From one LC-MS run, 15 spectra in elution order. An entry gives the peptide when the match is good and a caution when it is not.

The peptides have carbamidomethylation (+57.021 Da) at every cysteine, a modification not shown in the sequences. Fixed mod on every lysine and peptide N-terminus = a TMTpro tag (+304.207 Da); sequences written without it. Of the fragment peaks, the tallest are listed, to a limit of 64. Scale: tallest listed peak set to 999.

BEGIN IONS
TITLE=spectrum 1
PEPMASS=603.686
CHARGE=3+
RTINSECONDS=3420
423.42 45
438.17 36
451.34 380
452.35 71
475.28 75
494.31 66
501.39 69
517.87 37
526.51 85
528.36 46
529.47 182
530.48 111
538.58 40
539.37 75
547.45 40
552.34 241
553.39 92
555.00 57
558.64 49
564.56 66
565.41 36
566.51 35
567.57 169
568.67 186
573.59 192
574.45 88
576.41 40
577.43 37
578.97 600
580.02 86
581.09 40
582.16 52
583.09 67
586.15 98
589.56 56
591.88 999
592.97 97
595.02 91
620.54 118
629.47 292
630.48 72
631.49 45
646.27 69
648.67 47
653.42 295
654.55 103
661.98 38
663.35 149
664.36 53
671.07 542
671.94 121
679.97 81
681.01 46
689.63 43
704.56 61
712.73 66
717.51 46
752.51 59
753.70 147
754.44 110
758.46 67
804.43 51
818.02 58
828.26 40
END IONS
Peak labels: 451.34 (y1 +K) | 552.34 (y2 +T) | 653.42 (y3 +T) | 752.51 (y4 +V) | 663.35 (b3 +MLN) | 529.47 (b7++) | 578.97 (b8++ +V) | 629.47 (b9++ +T) | 679.97 (b10++ +T) | 620.54 (b9-H2O++) | 671.07 (b10-H2O++) | 452.35 (y1 M+1) | 553.39 (y2 M+1) | 654.55 (y3 M+1) | 664.36 (b3 M+1)
Assignment: MLNPPAEVTTK
Conf.: very strong, 99%
Mods: only the fixed ones

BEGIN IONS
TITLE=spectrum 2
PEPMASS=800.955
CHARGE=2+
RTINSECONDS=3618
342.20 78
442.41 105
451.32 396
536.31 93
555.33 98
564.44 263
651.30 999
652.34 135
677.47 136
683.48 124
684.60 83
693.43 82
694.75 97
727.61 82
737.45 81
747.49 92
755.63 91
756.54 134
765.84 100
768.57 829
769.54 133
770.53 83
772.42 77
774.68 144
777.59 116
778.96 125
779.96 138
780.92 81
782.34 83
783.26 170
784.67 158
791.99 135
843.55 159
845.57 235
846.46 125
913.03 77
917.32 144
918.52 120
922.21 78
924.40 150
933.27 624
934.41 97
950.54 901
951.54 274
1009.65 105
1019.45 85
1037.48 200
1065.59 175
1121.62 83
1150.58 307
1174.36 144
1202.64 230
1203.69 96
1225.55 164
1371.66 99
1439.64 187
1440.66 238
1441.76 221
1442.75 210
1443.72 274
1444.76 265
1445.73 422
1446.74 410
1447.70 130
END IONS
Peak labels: 451.32 (y1 +K) | 564.44 (y2 +L) | 677.47 (y3 +L) | 950.54 (y5 +CL) | 1065.59 (y6 +N[+0.9840]) | 1225.55 (y7 +C) | 536.31 (b2 +AC) | 651.30 (b3 +N[+0.9840]) | 924.40 (b5 +CL) | 1037.48 (b6 +L) | 1150.58 (b7 +L) | 772.42 (y4-H2O) | 1019.45 (b6-H2O) | 791.99 (precursor-H2O++) | 652.34 (b3 M+1) | 951.54 (y5 M+1)
Assignment: ACN[+0.9840]CLLLK
Conf.: very strong, 99%
Mods: deamidation on N3

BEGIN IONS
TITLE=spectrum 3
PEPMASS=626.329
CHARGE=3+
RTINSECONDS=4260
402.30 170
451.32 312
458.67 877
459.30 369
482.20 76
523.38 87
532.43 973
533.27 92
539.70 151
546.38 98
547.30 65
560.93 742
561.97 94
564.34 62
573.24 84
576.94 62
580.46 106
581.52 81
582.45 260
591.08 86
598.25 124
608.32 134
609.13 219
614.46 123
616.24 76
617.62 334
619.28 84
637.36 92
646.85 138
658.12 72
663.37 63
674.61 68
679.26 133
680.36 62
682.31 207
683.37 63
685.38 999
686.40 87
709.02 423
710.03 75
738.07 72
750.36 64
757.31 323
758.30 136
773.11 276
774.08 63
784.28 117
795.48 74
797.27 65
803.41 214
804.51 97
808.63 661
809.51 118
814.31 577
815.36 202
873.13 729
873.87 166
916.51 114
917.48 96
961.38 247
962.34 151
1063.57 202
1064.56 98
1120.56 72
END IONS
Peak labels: 757.31 (y7) | 814.31 (y8 +G) | 961.38 (y9 +F) | 546.38 (b3 +AVA) | 803.41 (b5 +EQ) | 916.51 (b6 +L) | 1063.57 (b7 +F) | 532.43 (b7++) | 1120.56 (b8 +G) | 560.93 (b8++) | 709.02 (b11++ +PQA) | 773.11 (b12++ +Q) | 808.63 (b13++ +A) | 873.13 (b14++ +E) | 797.27 (y8-NH3) | 523.38 (b7-H2O++) | 758.30 (y7 M+1) | 804.51 (b5 M+1) | 815.36 (y8 M+1) | 962.34 (y9 M+1) | 1064.56 (b7 M+1)
Assignment: AVAEQLFGPQAQAEN
Conf.: strong, 90%
Mods: only the fixed ones

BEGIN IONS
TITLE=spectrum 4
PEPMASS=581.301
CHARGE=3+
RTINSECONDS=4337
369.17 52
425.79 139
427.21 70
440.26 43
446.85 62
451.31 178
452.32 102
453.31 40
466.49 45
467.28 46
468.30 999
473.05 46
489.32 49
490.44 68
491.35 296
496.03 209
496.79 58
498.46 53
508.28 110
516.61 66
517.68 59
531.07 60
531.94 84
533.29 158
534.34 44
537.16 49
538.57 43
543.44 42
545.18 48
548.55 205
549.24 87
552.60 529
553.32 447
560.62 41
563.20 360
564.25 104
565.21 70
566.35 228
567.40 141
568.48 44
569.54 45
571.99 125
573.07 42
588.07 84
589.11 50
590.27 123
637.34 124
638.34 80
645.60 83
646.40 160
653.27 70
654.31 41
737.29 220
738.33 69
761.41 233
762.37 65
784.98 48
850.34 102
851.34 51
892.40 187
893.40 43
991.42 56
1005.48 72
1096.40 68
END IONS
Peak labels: 427.21 (y3 +HDR) | 590.27 (y4 +Y) | 737.29 (y5 +F) | 369.17 (y5++) | 850.34 (y6 +L) | 425.79 (y6++) | 491.35 (y7++ +M) | 1096.40 (y8 +N[+0.9840]) | 548.55 (y8++) | 533.29 (b2 +DI) | 646.40 (b3 +I) | 761.41 (b4 +N[+0.9840]) | 892.40 (b5 +M) | 446.85 (b5++) | 1005.48 (b6 +L) | 534.34 (b2 M+1) | 738.33 (y5 M+1) | 762.37 (b4 M+1) | 851.34 (y6 M+1) | 893.40 (b5 M+1)
Assignment: DIIN[+0.9840]MLFYHDR
Conf.: very strong, 99%
Mods: deamidation on N4

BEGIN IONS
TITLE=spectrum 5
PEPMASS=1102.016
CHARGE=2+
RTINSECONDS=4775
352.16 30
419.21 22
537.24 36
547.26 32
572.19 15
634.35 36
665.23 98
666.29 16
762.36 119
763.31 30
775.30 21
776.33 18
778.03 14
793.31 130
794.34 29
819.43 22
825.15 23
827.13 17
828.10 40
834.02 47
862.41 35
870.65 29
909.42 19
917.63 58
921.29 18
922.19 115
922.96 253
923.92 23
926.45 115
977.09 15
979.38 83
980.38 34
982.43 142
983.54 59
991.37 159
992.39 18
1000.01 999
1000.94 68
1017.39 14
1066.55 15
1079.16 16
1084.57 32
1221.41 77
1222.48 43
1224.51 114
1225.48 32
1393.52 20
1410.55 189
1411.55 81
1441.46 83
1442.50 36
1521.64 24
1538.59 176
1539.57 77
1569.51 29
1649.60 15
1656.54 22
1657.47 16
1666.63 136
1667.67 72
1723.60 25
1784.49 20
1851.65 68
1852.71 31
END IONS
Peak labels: 352.16 (y2 +FW) | 537.24 (y4 +GQ) | 665.23 (y5 +Q) | 793.31 (y6 +Q) | 979.38 (y7 +W) | 1221.41 (y9 +NQ) | 1441.46 (y11 +GY) | 1569.51 (y12 +Q) | 1656.54 (y13 +S) | 419.21 (b1 +N) | 547.26 (b2 +Q) | 634.35 (b3 +S) | 762.36 (b4 +Q) | 819.43 (b5 +G) | 982.43 (b6 +Y) | 1224.51 (b8 +NQ) | 1410.55 (b9 +W) | 1538.59 (b10 +Q) | 1666.63 (b11 +Q) | 1723.60 (b12 +G) | 1851.65 (b13 +Q) | 1000.01 (b14++ +F) | 775.30 (y6-H2O) | 1393.52 (b9-NH3) | 1521.64 (b10-NH3) | 666.29 (y5 M+1) | 763.31 (b4 M+1) | 794.34 (y6 M+1) | 980.38 (y7 M+1) | 983.54 (b6 M+1) | 1222.48 (y9 M+1) | 1225.48 (b8 M+1) | 1411.55 (b9 M+1) | 1442.50 (y11 M+1) | 1539.57 (b10 M+1) | 1657.47 (y13 M+1) | 1667.67 (b11 M+1) | 1852.71 (b13 M+1)
Assignment: NQSQGYNQWQQGQFW
Conf.: very strong, 99%
Mods: only the fixed ones

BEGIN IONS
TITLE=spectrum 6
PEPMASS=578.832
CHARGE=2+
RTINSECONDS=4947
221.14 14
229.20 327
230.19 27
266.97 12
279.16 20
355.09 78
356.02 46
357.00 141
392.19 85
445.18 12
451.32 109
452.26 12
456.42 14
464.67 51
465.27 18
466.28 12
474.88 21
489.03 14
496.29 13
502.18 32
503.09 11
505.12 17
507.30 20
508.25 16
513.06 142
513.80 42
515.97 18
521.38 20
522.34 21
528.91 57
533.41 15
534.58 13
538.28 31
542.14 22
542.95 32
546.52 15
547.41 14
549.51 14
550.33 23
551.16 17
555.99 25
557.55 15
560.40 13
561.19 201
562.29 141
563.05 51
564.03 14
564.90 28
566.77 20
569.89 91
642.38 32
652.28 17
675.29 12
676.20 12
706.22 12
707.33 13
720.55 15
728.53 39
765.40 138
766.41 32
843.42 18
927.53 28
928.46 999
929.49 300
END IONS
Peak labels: 229.20 (y2 +PL) | 928.46 (b5) | 392.19 (y3 or b1) | 765.40 (y6 or b4) | 569.89 (precursor-H2O++) | 929.49 (b5 M+1)
Assignment: SPYLYPL
Conf.: strong, 85%
Mods: only the fixed ones

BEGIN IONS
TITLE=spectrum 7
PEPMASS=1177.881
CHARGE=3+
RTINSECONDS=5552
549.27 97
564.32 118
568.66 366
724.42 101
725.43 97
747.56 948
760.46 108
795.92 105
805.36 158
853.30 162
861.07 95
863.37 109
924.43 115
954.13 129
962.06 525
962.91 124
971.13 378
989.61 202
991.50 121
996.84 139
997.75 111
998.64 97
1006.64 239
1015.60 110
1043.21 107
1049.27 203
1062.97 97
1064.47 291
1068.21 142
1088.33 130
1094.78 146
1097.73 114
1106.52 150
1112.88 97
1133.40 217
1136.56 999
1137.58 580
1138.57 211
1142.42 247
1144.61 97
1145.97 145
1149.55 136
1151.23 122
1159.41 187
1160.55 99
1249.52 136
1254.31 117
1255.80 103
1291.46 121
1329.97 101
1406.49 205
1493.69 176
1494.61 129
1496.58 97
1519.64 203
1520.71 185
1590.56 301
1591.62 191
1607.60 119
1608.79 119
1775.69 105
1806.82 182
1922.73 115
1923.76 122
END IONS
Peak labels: 564.32 (y2 +LK) | 724.42 (y3 +C) | 853.30 (y4 +E) | 924.43 (y5 +A) | 1136.56 (y7 +PD) | 568.66 (y7++) | 1249.52 (y8 +I) | 1493.69 (y10 +PM[+15.9949]) | 747.56 (y10++) | 971.13 (y14++) | 1006.64 (y15++ +A) | 1062.97 (y16++ +I) | 1291.46 (b7) | 1406.49 (b8 +D) | 1519.64 (b9 +I) | 760.46 (b9++) | 1590.56 (b10 +A) | 1775.69 (b12 +GQ) | 1922.73 (b13 +F) | 962.06 (b13++) | 1068.21 (b15++ +DP) | 1137.58 (y7 M+1) | 1494.61 (y10 M+1) | 1520.71 (b9 M+1) | 1591.62 (b10 M+1) | 1923.76 (b13 M+1)
Assignment: EFCQCDFDIAGQFDPM[+15.9949]IPDAECLK at M+1
Conf.: strong, 90%
Could also be: EFCQCDFDIAGQFDP[+15.9949]MIPDAECLK at M+1, very weak, 10%
The site of the modification is ambiguous.
Mods: oxidation on M16

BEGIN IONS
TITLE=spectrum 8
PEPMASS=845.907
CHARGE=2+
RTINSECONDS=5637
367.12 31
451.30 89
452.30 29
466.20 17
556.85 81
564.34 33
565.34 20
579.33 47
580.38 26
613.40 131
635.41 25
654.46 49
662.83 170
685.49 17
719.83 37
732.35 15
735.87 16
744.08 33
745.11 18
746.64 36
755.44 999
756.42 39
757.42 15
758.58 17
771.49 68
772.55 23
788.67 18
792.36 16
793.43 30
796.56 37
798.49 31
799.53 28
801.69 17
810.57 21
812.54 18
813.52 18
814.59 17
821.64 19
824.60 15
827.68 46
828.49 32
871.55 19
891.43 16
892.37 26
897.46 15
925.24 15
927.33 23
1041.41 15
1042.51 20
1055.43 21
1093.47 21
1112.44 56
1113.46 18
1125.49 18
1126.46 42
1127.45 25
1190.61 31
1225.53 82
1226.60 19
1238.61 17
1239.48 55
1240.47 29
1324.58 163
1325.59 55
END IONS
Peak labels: 367.12 (y3 +NAY) | 466.20 (y4 +V) | 579.33 (y5 +L) | 927.33 (b5) | 1041.41 (b6 +N) | 1112.44 (b7 +A) | 1225.53 (b8 +L) | 1324.58 (b9 +V) | 1113.46 (b7 M+1) | 1226.60 (b8 M+1) | 1325.59 (b9 M+1)
Assignment: NDDFMNALVNAY
Conf.: strong, 90%
Mods: only the fixed ones

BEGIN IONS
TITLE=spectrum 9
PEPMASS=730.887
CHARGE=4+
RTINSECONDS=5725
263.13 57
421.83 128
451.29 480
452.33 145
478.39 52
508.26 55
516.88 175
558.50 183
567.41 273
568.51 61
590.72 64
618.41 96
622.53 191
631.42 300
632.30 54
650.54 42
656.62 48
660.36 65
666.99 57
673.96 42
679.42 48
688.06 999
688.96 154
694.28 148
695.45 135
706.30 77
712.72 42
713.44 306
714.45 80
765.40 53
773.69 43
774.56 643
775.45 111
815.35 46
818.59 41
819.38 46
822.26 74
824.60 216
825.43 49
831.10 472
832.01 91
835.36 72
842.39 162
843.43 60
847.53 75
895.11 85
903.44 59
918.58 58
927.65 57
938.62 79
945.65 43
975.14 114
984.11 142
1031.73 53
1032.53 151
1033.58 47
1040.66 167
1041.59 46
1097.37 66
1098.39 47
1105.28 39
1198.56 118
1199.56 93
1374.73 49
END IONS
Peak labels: 451.29 (y1 +K) | 713.44 (y3 +N[+0.9840]F) | 842.39 (y4 +E) | 421.83 (y4++) | 478.39 (y5++ +I) | 660.36 (b3 +LLE) | 903.44 (b5 +NE) | 1032.53 (b6 +E) | 516.88 (b6++) | 567.41 (b7++ +T) | 631.42 (b8++ +Q) | 1374.73 (b9 +I) | 688.06 (b9++) | 452.33 (y1 M+1) | 714.45 (y3 M+1) | 843.43 (y4 M+1) | 1033.58 (b6 M+1)
Assignment: LLENEETQINGFCIIEN[+0.9840]FK
Conf.: weak, 40%
Could also be: LLENEETQIN[+0.9840]GFCIIENFK, very weak, 35%

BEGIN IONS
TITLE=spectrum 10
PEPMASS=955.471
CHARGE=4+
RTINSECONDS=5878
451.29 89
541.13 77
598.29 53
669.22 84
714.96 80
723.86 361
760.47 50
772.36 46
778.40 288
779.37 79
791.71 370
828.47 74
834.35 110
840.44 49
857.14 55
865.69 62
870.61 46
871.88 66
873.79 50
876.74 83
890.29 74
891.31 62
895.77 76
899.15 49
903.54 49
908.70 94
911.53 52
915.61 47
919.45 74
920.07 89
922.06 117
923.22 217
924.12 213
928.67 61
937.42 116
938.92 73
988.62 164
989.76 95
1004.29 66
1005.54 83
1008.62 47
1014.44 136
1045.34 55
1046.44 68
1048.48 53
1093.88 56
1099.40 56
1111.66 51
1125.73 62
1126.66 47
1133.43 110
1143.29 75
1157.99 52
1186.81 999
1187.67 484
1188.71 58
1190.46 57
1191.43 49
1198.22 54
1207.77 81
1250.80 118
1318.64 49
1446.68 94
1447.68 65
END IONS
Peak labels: 908.70 (y17++) | 988.62 (y18++ +C) | 1045.34 (y19++ +L) | 1186.81 (y21++ +PW) | 791.71 (y21+++) | 1250.80 (y22++ +Q) | 834.35 (y22+++) | 1014.44 (y27+++) | 778.40 (b4) | 1133.43 (b7 +PEE) | 1190.46 (b8 +G) | 1318.64 (b9 +Q) | 1446.68 (b10 +Q) | 723.86 (b10++) | 922.06 (b13++ +PWL) | 760.47 (b4-H2O) | 779.37 (b4 M+1) | 1191.43 (b8 M+1) | 1447.68 (b10 M+1)
Assignment: NEETPEEGQQPWLCGESFTLADVSLAVTLHR at M+1
Conf.: strong, 90%
Mods: only the fixed ones

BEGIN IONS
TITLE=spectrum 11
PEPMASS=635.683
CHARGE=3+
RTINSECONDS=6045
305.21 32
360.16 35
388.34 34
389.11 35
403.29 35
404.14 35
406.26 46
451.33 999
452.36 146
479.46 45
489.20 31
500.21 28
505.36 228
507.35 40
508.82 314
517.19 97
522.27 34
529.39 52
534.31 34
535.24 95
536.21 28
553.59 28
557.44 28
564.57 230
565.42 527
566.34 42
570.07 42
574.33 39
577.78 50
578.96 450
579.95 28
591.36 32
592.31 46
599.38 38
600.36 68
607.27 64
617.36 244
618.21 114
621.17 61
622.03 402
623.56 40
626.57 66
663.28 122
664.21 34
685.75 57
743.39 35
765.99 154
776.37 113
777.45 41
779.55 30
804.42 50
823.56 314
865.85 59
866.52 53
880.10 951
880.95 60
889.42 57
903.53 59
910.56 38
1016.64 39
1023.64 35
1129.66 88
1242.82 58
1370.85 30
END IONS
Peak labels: 535.24 (y4) | 663.28 (y5 +Q) | 776.37 (y6 +L) | 889.42 (y7 +L) | 507.35 (b2 +SD) | 804.42 (b5 +PSI) | 903.53 (b6 +V) | 1016.64 (b7 +L) | 508.82 (b7++) | 1129.66 (b8 +L) | 565.42 (b8++) | 1242.82 (b9 +L) | 622.03 (b9++) | 1370.85 (b10 +Q) | 765.99 (b11++ +C) | 823.56 (b12++ +D) | 880.10 (b13++ +I) | 517.19 (y4-H2O) | 536.21 (y4 M+1) | 664.21 (y5 M+1) | 777.45 (y6 M+1)
Assignment: SDPSIVLLLQCDIQ
Conf.: strong, 90%
Mods: only the fixed ones

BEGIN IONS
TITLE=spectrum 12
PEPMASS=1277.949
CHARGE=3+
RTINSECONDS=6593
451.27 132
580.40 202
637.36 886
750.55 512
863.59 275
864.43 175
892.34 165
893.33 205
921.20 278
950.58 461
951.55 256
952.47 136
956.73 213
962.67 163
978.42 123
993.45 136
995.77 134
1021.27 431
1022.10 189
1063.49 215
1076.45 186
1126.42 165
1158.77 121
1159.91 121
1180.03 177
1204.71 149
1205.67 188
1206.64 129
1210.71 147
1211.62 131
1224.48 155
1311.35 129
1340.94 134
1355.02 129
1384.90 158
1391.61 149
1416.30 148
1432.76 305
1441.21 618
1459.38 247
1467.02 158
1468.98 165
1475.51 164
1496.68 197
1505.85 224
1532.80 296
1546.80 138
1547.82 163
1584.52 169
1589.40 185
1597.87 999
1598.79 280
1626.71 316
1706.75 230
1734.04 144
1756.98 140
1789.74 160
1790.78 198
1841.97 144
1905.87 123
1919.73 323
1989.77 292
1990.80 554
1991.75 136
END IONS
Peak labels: 451.27 (y1 +K) | 580.40 (y2 +E) | 637.36 (y3 +G) | 750.55 (y4 +I) | 863.59 (y5 +L) | 950.58 (y6 +S) | 1210.71 (y8 +FL) | 1468.98 (y10 +EE) | 921.20 (y14++) | 956.73 (y15++ +A) | 1021.27 (y16++ +E) | 1355.02 (y21++) | 993.45 (b7) | 1790.78 (b13) | 1919.73 (b14 +E) | 1990.80 (b15 +A) | 1311.35 (b21++) | 1384.90 (b22++ +F) | 1441.21 (b23++ +L) | 1597.87 (b26++ +SLI) | 1626.71 (b27++ +G) | 951.55 (y6 M+1) | 1211.62 (y8 M+1) | 1991.75 (b15 M+1)
Assignment: AGQSSEEEM[+15.9949]YN[+0.9840]NEEAGPAFEEFLSLIGEK at M+1
Conf.: weak, 45%
Could also be: AGQSSEEEM[+15.9949]YNN[+0.9840]EEAGPAFEEFLSLIGEK at M+1, weak, 40%; AGQSSEEEM[+15.9949]YNNEEAGPAFEEFLSLIGEK at M+2, very weak, 5%
The extra dalton could be deamidation or an isotope peak.

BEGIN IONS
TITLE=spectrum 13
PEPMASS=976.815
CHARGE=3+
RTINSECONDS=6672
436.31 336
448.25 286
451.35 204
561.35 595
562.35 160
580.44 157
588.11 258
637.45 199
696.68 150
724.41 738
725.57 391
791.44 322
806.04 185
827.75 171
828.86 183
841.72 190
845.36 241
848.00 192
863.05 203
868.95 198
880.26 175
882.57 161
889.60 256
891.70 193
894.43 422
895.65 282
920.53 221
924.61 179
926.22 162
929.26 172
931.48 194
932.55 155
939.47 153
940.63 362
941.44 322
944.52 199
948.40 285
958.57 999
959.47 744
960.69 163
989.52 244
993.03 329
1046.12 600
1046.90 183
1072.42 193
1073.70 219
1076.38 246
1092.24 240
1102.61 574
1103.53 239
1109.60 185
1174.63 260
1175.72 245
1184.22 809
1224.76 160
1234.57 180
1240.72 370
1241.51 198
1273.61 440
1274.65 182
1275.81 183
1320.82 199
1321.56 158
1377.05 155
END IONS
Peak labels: 448.25 (y3 +CLR) | 561.35 (y4 +L) | 724.41 (y5 +Y) | 894.43 (y7 +GL) | 1109.60 (y9 +SQ) | 1224.76 (y10 +D) | 436.31 (b1 +M) | 791.44 (b4 +PEE) | 989.52 (b6 +VV) | 1174.63 (b8 +NA) | 1273.61 (b9 +V) | 1046.12 (b16++) | 1102.61 (b17++ +L) | 1184.22 (b18++ +Y) | 1240.72 (b19++ +L) | 1320.82 (b20++ +C) | 944.52 (b14-H2O++) | 562.35 (y4 M+1) | 725.57 (y5 M+1) | 1274.65 (b9 M+1)
Assignment: MPEEVVNAVEDWDSQGLYLCLR at M+1
Conf.: very strong, 99%
Mods: only the fixed ones

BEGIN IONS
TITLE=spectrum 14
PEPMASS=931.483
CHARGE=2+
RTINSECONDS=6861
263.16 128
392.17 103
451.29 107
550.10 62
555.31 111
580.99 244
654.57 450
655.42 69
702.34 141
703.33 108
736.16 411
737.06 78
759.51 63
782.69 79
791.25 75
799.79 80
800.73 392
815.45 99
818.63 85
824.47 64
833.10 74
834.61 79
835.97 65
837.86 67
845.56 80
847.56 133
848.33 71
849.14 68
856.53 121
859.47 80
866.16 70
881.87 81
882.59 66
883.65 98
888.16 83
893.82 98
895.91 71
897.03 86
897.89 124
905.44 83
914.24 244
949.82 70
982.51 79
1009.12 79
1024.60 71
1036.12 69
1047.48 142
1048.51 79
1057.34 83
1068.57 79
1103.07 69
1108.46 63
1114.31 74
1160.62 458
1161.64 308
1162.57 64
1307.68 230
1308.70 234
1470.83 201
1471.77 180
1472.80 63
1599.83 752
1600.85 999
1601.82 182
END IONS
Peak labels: 263.16 (y2 +PF) | 392.17 (y3 +E) | 555.31 (y4 +Y) | 702.34 (y5 +F) | 815.45 (y6 +L) | 847.56 (b6) | 1047.48 (b8 +EA) | 1160.62 (b9 +L) | 1307.68 (b10 +F) | 1470.83 (b11 +Y) | 1599.83 (b12 +E) | 1048.51 (b8 M+1) | 1161.64 (b9 M+1) | 1308.70 (b10 M+1) | 1471.77 (b11 M+1)
Assignment: GLSEGVEALFYEPF
Conf.: very strong, 99%
Mods: only the fixed ones

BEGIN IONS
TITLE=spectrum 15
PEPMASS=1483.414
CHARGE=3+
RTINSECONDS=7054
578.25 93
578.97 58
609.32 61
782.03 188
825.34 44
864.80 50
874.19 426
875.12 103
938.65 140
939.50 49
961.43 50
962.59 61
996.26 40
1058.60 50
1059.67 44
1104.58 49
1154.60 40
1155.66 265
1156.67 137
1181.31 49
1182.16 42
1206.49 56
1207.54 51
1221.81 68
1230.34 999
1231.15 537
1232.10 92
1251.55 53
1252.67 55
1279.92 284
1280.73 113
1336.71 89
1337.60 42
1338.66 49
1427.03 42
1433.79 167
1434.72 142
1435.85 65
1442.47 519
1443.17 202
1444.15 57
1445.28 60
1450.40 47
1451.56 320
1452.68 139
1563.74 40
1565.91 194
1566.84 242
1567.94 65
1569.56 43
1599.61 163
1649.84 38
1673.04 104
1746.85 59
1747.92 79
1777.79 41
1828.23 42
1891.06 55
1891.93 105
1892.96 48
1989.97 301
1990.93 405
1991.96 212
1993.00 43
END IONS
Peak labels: 609.32 (y3 +SAK) | 961.43 (y7) | 1058.60 (y8 +P) | 1155.66 (y9 +P) | 578.25 (y9++) | 1336.71 (y10 +T[+79.9663]) | 782.03 (y12++ +PE) | 1649.84 (y13 +S) | 1746.85 (y14 +P) | 874.19 (y14++) | 938.65 (y15++ +E) | 1279.92 (y21++) | 1442.47 (y24++ +PDL) | 1599.61 (y27++ +SLN) | 1673.04 (y28++ +F) | 1104.58 (b7) | 1251.55 (b8 +F) | 1338.66 (b9 +S) | 1451.56 (b10 +L) | 1565.91 (b11 +N) | 1989.97 (b15) | 1450.40 (y25-H3PO4++) | 1230.34 (y20++ or b19++) | 1433.79 (b10-H2O or y24-NH3++) | 1156.67 (y9 M+1) | 1337.60 (y10 M+1) | 1452.68 (b10 M+1) | 1747.92 (y14 M+1)
Assignment: EIDLESIFSLNPDLVPDEEIEPSPET[+79.9663]PPPPASSAK
Conf.: strong, 95%
Mods: phosphorylation on T26

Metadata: Organism(s): Homo sapiens. The sample: material: retina (macular punch inferior to fovea); mixed in multiplex: post-mortem interval 12 h and 18 h, 7 donors; fraction: high pH fraction 25% acetonitrile. Proteins were subjected to digestion with trypsin. The spectra come from Orbitrap Eclipse, and fragmentation was by CID. MS2 resolution: low (0.5 m/z tolerance).